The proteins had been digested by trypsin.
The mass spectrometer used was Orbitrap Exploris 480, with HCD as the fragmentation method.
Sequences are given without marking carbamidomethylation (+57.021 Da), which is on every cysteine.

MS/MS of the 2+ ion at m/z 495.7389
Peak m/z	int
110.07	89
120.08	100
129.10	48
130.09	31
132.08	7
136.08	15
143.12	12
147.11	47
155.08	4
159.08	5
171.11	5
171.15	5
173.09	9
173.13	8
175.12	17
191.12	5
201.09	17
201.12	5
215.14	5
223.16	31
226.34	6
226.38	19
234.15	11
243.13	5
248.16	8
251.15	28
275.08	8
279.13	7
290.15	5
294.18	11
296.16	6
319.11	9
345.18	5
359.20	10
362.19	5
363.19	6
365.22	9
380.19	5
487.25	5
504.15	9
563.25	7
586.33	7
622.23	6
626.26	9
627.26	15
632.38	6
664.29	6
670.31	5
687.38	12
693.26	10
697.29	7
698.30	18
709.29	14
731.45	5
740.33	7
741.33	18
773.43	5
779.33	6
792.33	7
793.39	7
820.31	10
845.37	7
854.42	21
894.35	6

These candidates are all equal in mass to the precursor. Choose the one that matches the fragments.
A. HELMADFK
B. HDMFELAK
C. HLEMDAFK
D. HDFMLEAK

C

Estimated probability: 0.99
Fragment assignments: 110.07 is imm H, 120.08 is imm F, 129.10 is y1-H2O, 130.09 is y1-NH3, 147.11 is y1, 215.14 is internal LE-CO, 223.16 is a2, 243.13 is internal LE, 251.15 is b2, 294.18 is y2, 362.19 is b3-H2O, 365.22 is y3, 380.19 is b3, 626.26 is b5, 697.29 is b6, 740.33 is y6